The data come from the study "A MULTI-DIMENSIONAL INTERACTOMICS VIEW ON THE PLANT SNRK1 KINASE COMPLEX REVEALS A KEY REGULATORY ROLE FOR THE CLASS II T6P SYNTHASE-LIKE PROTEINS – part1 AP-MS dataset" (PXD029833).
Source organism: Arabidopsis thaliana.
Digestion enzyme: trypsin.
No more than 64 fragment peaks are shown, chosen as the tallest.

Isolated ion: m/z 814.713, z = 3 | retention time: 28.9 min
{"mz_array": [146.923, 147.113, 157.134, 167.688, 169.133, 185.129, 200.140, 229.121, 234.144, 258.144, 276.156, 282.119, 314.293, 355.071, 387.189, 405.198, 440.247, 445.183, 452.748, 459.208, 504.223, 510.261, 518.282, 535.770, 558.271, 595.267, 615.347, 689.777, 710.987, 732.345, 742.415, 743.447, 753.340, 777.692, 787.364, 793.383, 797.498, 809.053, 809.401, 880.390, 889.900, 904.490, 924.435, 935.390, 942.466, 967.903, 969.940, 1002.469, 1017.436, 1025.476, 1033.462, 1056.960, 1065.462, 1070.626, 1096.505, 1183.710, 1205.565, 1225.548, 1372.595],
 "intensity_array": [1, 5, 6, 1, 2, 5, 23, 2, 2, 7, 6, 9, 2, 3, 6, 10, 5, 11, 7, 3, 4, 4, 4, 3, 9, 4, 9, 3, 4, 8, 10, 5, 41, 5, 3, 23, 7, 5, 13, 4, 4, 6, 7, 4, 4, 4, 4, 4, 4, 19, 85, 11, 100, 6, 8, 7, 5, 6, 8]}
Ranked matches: {"IAKPVM[+15.9949]NHYM[+15.9949]EATDGSFIEEK": "99%"}
PTMs: oxidation on M6 and oxidation on M10 | Elemental formula: C106H164N26O36S2 | Calculated mass: 2441.1243 Da | Explained intensity: 61% | Cleavages seen: 11 of 20 | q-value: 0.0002 | Precursor neutral mass: 2441.117 Da | Stretches of unproven order: I1-A2, P4-Y9, E11-A12, G15-F17
Explained peaks: 147.113 (y(1)), 157.134 (a(2)), 185.129 (b(2)), 258.144 (y(2)-18), 276.156 (y(2)), 387.189 (y(3)-18), 405.198 (y(3)), 518.282 (y(4)), 595.267 (int(PVM[+15.9949]NH)), 753.340 (y(19)^3), 793.383 (parent-64^3), 809.401 (y(7)), 880.390 (b(16)-18^2), 924.435 (y(8)), 1025.476 (y(9)), 1033.462 (y(18)-64^2), 1065.462 (y(18)^2), 1225.548 (y(11)), 1372.595 (y(12))
Probably co-isolated: SGHYIVEVKPQGVSK, 2+, precursor 814.44. Ions: 234.144 (y(2)), 282.119 (b(3)), 445.183 (b(4)), 558.271 (b(5)), 615.347 (y(6)), 1070.626 (y(10)), 1183.710 (y(11))